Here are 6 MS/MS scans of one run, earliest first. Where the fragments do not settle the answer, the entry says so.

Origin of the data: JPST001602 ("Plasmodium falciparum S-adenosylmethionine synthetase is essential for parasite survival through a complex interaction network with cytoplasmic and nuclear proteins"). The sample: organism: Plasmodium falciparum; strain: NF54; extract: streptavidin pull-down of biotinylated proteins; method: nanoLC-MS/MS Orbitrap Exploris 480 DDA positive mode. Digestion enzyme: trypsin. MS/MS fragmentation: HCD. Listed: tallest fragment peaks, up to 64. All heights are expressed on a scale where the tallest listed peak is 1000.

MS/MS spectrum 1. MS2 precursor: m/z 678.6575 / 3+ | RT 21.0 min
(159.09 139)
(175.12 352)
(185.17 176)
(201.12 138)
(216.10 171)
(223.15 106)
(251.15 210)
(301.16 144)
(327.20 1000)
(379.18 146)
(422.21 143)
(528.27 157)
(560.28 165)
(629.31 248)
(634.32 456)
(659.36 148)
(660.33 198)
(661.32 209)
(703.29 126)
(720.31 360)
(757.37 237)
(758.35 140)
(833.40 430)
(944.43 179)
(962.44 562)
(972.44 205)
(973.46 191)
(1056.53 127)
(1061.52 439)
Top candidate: IHSGSFQSQVELSNDQEK with an M+1 precursor 85%
Modifications: none
Annotation: 720.31: y6+; 833.40: y7+; 962.44: y8+; 1061.52: y9+; 251.15: b2+; 629.31: b6+; 757.37: b7+; 379.18: b7++; 972.44: b9+; 703.29: y6-NH3+; 944.43: y8-H2O+; 223.15: a2+; 201.12: internal LS; 216.10: internal QS

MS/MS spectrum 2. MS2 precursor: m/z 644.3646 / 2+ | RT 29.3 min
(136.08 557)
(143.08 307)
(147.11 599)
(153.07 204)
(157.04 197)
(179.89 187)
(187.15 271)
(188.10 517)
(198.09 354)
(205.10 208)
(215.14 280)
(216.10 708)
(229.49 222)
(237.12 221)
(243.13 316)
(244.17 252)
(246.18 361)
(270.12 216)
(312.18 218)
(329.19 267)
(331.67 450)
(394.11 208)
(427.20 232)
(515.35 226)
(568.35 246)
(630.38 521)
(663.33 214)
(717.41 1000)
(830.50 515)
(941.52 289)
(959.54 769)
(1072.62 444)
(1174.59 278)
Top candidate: NTLELSN[Deamidated]GVIVK 98%
Modifications: deamidation on N7 | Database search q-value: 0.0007
Annotation: 147.11: y1+; 246.18: y2+; 515.35: y5+; 630.38: y6+; 717.41: y7+; 830.50: y8+; 959.54: y9+; 1072.62: y10+; 216.10: b2+; 329.19: b3+; 941.52: y9-H2O+; 198.09: b2-H2O+; 188.10: a2+; 187.15: internal TL-CO; 215.14: internal TL; 243.13: internal LE

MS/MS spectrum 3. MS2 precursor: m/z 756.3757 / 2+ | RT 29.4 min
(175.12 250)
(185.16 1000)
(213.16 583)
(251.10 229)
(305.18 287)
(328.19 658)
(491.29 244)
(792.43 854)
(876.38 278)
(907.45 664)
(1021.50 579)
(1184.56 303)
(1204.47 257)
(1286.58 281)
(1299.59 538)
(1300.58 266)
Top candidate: VLDYNN[Deamidated]GPFSVGTK 99%
Modifications: deamidation on N6 | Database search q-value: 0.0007
Annotation: 305.18: y3+; 792.43: y8+; 907.45: y9+; 1021.50: y10+; 1184.56: y11+; 1299.59: y12+; 213.16: b2+; 328.19: b3+; 185.16: a2+

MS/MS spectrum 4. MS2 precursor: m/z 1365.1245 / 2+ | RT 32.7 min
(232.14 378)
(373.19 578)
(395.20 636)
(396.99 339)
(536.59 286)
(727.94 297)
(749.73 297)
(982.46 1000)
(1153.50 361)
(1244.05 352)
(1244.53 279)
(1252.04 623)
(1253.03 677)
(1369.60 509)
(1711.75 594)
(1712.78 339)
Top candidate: IIPQFMC[Carbamidomethyl]QGGDITNGN[Deamidated]GSGGESIYGR 50% / IIPQFMC[Carbamidomethyl]QGGDITN[Deamidated]GNGSGGESIYGR 5%
Same sequence; the site is what is uncertain.
Annotation (first sequence): 232.14: y2+; 395.20: y3+; 982.46: y10+; 1369.60: y14+; 1711.75: y18+; 1252.04: y24++; 373.19: internal PQF

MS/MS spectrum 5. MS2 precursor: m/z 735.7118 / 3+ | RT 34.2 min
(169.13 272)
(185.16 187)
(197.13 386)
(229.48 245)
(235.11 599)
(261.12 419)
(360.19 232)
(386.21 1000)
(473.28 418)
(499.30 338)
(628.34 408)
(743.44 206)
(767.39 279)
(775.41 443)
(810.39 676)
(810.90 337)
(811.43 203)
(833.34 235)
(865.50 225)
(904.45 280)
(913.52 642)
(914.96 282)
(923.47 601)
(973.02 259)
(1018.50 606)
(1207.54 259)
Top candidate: YPVLLSN[Deamidated]GDKVNEFEIPGGR 90%
Modifications: deamidation on N7 | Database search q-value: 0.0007
Annotation: 386.21: y4+; 499.30: y5+; 628.34: y6+; 775.41: y7+; 904.45: y8+; 1018.50: y9+; 810.39: y15++; 923.47: y17++; 973.02: y18++; 261.12: b2+; 360.19: b3+; 473.28: b4+; 914.96: y17-NH3++; 169.13: internal PV-CO; 197.13: internal PV

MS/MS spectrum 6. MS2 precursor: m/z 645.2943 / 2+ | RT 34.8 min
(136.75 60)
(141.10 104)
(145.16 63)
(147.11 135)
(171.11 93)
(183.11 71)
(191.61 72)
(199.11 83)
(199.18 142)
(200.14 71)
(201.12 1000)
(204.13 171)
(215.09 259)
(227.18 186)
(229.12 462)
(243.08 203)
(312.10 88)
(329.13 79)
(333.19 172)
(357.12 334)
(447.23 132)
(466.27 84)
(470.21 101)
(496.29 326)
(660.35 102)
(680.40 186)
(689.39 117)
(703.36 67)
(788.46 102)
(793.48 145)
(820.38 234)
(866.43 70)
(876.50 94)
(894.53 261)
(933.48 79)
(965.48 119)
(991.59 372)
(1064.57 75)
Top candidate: C[Pyro-carbamidomethyl]VNLC[Carbamidomethyl]NVNWK 75%
Annotation: 147.11: y1+; 333.19: y2+; 447.23: y3+; 660.35: y5+; 820.38: y6+; 933.48: y7+; 243.08: b2+; 357.12: b3+; 470.21: b4+; 215.09: a2+; 329.13: a3+